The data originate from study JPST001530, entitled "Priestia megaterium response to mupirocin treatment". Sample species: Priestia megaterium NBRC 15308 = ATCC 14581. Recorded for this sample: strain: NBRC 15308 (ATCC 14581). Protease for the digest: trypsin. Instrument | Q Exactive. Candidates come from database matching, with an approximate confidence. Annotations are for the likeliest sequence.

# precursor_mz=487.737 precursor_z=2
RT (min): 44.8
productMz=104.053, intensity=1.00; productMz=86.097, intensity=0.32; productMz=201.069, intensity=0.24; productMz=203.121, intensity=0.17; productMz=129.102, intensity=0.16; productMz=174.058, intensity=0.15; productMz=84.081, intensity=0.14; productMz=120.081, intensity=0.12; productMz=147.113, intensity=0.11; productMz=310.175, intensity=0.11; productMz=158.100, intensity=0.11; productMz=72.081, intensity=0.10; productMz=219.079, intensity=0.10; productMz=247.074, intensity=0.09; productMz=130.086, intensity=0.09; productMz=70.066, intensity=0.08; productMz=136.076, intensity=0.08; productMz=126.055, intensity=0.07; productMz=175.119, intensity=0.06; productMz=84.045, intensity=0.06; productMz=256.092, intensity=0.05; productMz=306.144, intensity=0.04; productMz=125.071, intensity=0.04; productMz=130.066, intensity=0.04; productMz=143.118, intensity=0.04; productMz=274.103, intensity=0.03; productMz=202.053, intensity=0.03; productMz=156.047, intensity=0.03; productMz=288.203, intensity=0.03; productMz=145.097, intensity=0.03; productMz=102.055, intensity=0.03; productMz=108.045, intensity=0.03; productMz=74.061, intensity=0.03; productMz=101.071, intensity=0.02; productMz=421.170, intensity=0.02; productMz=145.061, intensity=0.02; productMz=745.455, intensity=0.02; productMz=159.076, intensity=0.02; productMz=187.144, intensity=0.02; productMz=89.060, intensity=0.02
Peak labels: 147.113 (y1 +K); 310.175 (y2 +Y); 247.074 (b2 +MD); 129.102 (y1-H2O); 130.086 (y1-NH3); 219.079 (a2); 159.076 (int. SA); 256.092 (int. DSA-H2O); 274.103 (int. DSA); 306.144 (int. SAF); 421.170 (int. DSAF); 84.081 (imm(K-NH3)); 86.097 (imm(L/I)); 104.053 (imm(M)); 120.081 (imm(F)); 136.076 (imm(Y))
First choice: MDSAFIYK - 0.90
Chemical formula: C45H67N9O13S | Share of listed intensity explained: 63% | Backbone bonds with an ion: 3 of 7 | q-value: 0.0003 | Protein match: DNA-directed DNA polymerase (dnaX, A0A0B6A9V0) | Residues: 321-328 | Order not shown by the fragments: M1-D2, S3-I6